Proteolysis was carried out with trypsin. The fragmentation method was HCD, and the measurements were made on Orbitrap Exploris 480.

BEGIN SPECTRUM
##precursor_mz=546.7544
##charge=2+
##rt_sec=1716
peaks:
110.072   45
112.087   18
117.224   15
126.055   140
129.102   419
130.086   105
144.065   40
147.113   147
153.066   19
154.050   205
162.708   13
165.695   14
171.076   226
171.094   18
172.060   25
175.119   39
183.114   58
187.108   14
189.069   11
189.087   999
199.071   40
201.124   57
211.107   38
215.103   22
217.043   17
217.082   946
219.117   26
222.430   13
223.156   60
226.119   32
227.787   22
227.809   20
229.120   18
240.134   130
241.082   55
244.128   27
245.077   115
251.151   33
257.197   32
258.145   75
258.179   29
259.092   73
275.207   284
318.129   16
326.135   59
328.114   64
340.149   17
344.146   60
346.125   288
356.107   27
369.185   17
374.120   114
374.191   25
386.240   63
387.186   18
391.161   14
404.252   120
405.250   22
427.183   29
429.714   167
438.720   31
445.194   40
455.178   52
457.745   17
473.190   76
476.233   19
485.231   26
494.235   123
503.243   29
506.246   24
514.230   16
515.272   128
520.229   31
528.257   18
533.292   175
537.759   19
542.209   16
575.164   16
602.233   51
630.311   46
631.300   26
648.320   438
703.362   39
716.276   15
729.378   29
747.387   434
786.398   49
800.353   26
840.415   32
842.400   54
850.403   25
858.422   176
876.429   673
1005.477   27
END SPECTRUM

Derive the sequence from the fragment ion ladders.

The precursor has m/z 546.7544 and charge 2+, which gives a neutral mass of 1091.494 Da.

From a start of water plus a proton (19.018), the y ions read from the C-terminal end:
y1 147.113: +128.095 = K
y2 275.207: +128.094 = K
y3 404.252: +129.045 = E
y4 533.292: +129.040 = E
y5 648.320: +115.028 = D
y6 747.387: +99.067 = V
y7 876.429: +129.042 = E
y8 1005.477: +129.048 = E
What remains between the final y ion and the whole peptide (MH+)? 87.02 = S

b series, N-terminal residue first, counted from a proton (1.007):
b2 217.082: +216.075 = a gap, perhaps D + T, or E + S
b3 346.125: +129.043 = E
b4 445.194: +99.069 = V

Sequence matched: SEEVDEEKK (theoretical mass 1091.498 Da).

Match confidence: firm
Fragment matches: 147.11 -> y1, 275.21 -> y2, 404.25 -> y3, 533.29 -> y4, 648.32 -> y5, 747.39 -> y6, 876.43 -> y7, 438.72 -> y7^2+, 1005.48 -> y8, 503.24 -> y8^2+, 217.08 -> b2, 346.13 -> b3, 445.19 -> b4, 129.10 -> y1-H2O, 130.09 -> y1-NH3, 257.20 -> y2-H2O, 258.18 -> y2-NH3, 386.24 -> y3-H2O, 258.15 -> y4-H2O^2+, 630.31 -> y5-H2O, 631.30 -> y5-NH3, 729.38 -> y6-H2O, 858.42 -> y7-H2O, 429.71 -> y7-H2O^2+, 494.24 -> y8-H2O^2+, 199.07 -> b2-H2O, 328.11 -> b3-H2O, 427.18 -> b4-H2O, 542.21 -> b5-H2O, 189.09 -> a2, 318.13 -> a3, 187.11 -> int VD-CO, 201.12 -> int EV-CO, 211.11 -> int EV-H2O, 215.10 -> int VD, 229.12 -> int EV, 241.08 -> int EE-H2O, 245.08 -> int DE, 259.09 -> int EE, 326.14 -> int EVD-H2O, 344.15 -> int EVD, 356.11 -> int DEE-H2O, 374.12 -> int DEE, 387.19 -> int EEK, 473.19 -> int EEVD